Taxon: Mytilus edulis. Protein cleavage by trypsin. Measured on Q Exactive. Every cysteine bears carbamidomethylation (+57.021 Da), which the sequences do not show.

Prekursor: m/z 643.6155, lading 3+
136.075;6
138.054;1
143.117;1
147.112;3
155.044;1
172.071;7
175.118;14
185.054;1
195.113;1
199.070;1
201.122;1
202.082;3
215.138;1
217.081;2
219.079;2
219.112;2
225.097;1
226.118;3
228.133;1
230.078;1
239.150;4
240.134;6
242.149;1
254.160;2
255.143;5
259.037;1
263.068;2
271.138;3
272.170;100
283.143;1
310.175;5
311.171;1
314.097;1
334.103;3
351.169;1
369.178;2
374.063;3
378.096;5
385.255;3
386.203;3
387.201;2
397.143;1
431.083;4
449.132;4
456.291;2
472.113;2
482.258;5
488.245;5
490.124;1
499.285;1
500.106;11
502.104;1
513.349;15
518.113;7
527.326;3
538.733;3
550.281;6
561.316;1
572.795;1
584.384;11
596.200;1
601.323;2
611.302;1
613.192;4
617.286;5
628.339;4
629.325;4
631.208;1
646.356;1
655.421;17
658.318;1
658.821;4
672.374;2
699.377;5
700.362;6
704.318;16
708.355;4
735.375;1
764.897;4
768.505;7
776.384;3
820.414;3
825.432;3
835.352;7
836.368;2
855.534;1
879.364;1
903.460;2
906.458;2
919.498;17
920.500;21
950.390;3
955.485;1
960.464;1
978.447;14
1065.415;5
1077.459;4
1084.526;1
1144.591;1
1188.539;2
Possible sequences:
* QKEIFAM[+15.9949]DDMSETDPR, probability 0.99
PTMs: oxidation on M7; Elemental formula: C79H125N21O31S2; Theoretical neutral mass: 1927.8292 Da; Matched intensity: 48%; From protein: Succinate--CoA ligase [GDP-forming] subunit beta, mitochondrial (MEDL_56265, A0A8S3UPA7); Position in protein: 265-280; Organism: Mytilus edulis; Order taken from the database: Q1-E3, A6-M7
Fragment ions:
y1 175.118
internal-SE-H2O 199.070
internal-SE 217.081
internal-AM[+15.9949] 219.079
internal-FA 219.112
b2-H2O 239.150
b2-NH3 240.134
y2-H2O 254.160
y2-NH3 255.143
internal-M[+15.9949]D 263.068
y2 272.170
internal-AM[+15.9949]D 334.103
b3-NH3 369.178
internal-M[+15.9949]DD 378.096
b3 386.203
y3 387.201
internal-AM[+15.9949]DD 449.132
b4-NH3 482.258
y4 488.245
b4 499.285
b9-H2O++ 538.733
y5 617.286
b5-H2O 628.339
b5-NH3 629.325
b5 646.356
b6-H2O 699.377
b6-NH3 700.362
y6 704.318
y7 835.352
y8 950.390
y9 1065.415
b9-NH3 1077.459